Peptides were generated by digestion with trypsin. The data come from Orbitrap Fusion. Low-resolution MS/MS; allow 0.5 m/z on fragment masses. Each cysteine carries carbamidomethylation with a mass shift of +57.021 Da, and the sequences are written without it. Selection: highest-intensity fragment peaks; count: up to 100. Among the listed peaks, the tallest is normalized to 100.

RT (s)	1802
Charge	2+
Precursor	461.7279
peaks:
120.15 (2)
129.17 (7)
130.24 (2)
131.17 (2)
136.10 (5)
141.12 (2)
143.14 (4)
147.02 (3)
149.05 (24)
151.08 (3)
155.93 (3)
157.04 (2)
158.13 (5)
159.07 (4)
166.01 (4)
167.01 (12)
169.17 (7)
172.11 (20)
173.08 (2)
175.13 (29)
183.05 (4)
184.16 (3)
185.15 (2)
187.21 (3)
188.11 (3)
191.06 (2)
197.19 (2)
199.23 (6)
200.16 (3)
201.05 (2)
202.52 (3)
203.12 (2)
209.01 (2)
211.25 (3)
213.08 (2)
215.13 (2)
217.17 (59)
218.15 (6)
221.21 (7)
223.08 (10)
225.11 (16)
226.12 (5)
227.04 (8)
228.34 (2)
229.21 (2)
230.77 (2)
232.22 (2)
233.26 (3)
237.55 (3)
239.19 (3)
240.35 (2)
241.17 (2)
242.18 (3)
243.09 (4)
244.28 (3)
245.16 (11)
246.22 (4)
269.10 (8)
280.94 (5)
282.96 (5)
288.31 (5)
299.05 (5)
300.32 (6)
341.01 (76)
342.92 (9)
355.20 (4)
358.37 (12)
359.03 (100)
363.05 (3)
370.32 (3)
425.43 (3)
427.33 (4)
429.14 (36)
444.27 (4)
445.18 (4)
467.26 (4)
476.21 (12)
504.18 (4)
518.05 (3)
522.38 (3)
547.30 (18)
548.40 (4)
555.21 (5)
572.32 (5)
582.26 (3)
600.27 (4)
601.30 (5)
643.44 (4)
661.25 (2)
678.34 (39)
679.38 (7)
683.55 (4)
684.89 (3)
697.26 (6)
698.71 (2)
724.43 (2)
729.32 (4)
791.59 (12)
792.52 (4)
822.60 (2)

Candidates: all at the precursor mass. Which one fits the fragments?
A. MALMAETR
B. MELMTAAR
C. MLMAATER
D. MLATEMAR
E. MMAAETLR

Answer: C
Count the b and y ions that match: 5 for A, 3 for B, 7 for C, 5 for D and 4 for E.

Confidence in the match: 0.99
Fragment assignments: y1-NH3 = 158.13 | y1 = 175.13 | a2 = 217.17 | b2-H2O = 227.04 | b2 = 245.16 | b4-H2O = 429.14 | y4 = 476.21 | y5 = 547.30 | y5 iso1 = 548.40 | b6-H2O = 601.30 | y6 = 678.34 | y6 iso1 = 679.38 | y7 = 791.59 | y7 iso1 = 792.52